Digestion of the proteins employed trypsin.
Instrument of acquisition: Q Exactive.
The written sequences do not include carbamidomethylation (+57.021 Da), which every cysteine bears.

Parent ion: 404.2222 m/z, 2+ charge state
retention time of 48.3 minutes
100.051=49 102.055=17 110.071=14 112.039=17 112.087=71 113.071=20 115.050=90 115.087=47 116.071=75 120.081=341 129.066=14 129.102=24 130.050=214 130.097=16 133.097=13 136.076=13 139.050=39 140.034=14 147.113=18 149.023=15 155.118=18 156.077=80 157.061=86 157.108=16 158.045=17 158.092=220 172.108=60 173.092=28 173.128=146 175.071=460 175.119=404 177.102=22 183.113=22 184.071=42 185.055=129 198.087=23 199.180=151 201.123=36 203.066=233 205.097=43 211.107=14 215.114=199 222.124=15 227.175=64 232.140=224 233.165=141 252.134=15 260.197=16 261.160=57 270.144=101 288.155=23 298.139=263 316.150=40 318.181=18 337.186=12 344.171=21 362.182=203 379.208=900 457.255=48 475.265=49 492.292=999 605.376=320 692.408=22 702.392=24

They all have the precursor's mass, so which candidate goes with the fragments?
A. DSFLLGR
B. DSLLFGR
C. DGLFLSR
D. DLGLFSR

Candidate B, DSLLFGR.

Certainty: 99%
Peaks accounted for: 492.292 is y4; 379.208 is y3; 175.071 is a2; 175.119 is y1; 120.081 is immonium F; 605.376 is y5; 298.139 is b3-H2O; 203.066 is b2; 232.140 is y2; 158.092 is y1-NH3; 362.182 is y3-NH3; 215.114 is y2-NH3; 199.180 is internal LL-CO; 173.128 is internal SL-CO; 233.165 is internal LF-CO; 185.055 is b2-H2O; 112.087 is immonium R-NH3; 227.175 is internal LL; 261.160 is internal LF; 475.265 is y4-NH3; 205.097 is internal FG; 316.150 is b3; 201.123 is internal SL; 288.155 is a3; 692.408 is y6; 183.113 is internal SL-H2O; 177.102 is internal FG-CO; 318.181 is internal LFG; 157.108 is y1-H2O